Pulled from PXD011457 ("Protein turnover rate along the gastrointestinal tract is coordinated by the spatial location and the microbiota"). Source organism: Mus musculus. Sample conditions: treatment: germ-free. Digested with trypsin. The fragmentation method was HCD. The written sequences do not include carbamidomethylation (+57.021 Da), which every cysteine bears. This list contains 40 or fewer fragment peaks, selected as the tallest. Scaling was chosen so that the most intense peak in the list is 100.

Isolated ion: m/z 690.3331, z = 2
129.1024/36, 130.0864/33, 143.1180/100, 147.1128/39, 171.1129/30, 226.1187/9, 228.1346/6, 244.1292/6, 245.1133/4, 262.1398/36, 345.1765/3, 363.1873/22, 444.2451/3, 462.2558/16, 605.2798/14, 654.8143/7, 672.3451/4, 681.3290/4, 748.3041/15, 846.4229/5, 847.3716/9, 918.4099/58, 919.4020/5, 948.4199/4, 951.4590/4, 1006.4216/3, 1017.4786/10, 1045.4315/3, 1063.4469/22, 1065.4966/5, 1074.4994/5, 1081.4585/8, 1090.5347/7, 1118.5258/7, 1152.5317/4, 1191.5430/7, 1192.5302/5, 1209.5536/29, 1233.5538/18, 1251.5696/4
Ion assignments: a2 (143.1180); b9 (918.4099); y1 (147.1128); y1-H2O (129.1024); y2 (262.1398); y1-NH3 (130.0864); b2 (171.1129); y11 (1209.5536); y3 (363.1873); b12 (1233.5538); y4 (462.2558); y11^2 (605.2798); b10 (1017.4786); y12^2 (654.8143); b11 (1118.5258); y11-H2O (1191.5430); a11 (1090.5347); b3 (228.1346); y2-H2O (244.1292); y11-NH3 (1192.5302); y9 (1065.4966); y10 (1152.5317); b7 (672.3451); y8 (951.4590); y2-NH3 (245.1133); prec-H2O^2 (681.3290); y3-H2O (345.1765); y4-H2O (444.2451)
Proposed sequence: AVGSNSRMDVTDK (confidence 99%)
Modifications: none
Error: +0.4 ppm
Bond coverage: 10 of 12
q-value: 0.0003
Source protein: Protein-glutamine gamma-glutamyltransferase E (Tgm3, Q08189)
Species: Mus musculus